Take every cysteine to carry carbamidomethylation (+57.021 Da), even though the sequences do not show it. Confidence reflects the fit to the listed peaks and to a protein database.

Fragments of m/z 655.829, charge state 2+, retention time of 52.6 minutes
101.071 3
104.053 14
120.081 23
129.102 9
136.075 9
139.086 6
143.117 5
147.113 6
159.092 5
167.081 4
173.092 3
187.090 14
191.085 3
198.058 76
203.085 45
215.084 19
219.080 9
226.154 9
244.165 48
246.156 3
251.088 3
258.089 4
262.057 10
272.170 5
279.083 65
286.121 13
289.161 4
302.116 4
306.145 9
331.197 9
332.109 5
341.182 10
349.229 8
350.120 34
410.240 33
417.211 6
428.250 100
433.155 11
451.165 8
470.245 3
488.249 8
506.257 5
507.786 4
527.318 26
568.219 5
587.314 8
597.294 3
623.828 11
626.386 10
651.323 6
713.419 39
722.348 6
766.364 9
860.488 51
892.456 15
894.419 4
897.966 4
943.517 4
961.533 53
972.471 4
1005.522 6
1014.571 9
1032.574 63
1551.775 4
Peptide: MM[Oxidation]ATFSVVPSPK, probability 0.70; else M[Oxidation]MATFSVVPSPK, probability 0.25
Fragment ions, taking the likeliest candidate:
428.250 y4
279.083 b2
1032.574 y10
961.533 y9
860.488 y8
244.165 y2
713.419 y7
350.120 b3
410.240 y4-H2O
527.318 y5
120.081 immonium F
215.084 b2-CH4SO
104.053 immonium M
286.121 b3-CH4SO
623.828 precursor-CH4SO²⁺
433.155 b4-H2O
626.386 y6
226.154 y2-H2O
129.102 y1-H2O
331.197 y3
219.080 int(M[Oxidation]A)
451.165 b4
147.113 y1
332.109 b3-H2O
507.786 y10-H2O²⁺
943.517 y9-H2O
251.088 a2
173.092 int(AT)
191.085 int(M[Oxidation]A-CO)

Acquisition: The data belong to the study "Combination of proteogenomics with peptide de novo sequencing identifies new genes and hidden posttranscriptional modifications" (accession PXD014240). This one is from Sordaria macrospora. The sample: strain: R19027 (wild type); genotype: wild type; genome: PRJNA391581; material: mycelium; time: 7 days; medium: BMM liquid medium; method: trypsin digestion, pH 8. Digest: trypsin.